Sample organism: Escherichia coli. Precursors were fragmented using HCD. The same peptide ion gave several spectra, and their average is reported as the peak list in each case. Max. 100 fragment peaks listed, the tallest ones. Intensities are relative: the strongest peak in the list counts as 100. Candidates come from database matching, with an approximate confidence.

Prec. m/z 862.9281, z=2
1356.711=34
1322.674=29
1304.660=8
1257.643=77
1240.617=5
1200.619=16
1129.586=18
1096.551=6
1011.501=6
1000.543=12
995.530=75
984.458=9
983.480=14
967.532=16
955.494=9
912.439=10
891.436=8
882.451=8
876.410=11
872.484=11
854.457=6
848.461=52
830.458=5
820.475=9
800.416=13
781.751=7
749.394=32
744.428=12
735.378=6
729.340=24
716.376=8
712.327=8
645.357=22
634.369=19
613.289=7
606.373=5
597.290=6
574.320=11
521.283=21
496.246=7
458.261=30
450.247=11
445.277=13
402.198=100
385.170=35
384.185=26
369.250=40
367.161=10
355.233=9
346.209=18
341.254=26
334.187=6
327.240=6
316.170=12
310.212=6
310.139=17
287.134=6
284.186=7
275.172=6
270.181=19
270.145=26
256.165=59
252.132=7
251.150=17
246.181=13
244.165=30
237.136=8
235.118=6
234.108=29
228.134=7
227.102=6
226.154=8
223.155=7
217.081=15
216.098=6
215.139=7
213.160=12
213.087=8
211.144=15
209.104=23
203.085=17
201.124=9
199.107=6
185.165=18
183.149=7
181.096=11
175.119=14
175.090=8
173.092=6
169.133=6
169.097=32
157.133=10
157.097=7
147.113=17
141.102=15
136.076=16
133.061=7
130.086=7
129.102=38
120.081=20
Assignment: HLAGAAIDVFPTEPATN(+0.98)
How sure: 99%
Mods: deamidation on N17; Molecular formula: C77H117N19O26; Calculated monoisotopic mass: 1723.8417 Da
Peaks accounted for: 251.150 -> b2+; 450.247 -> b5+; 521.283 -> b6+; 634.369 -> b7+; 749.394 -> b8+; 848.461 -> b9+; 995.530 -> b10+; 1322.674 -> b13+; 217.081 -> y2-H2O+; 385.170 -> y4-H2O+; 830.458 -> b9-H2O+; 1304.660 -> b13-H2O+; 223.155 -> a2+; 606.373 -> a7+; 820.475 -> a9+; 967.532 -> a10+; 252.132 -> int PAT-H2O; 256.165 -> int AAI; 270.145 -> int PAT; 496.246 -> int PTEPA; 597.290 -> int PTEPAT; 120.081 -> immonium F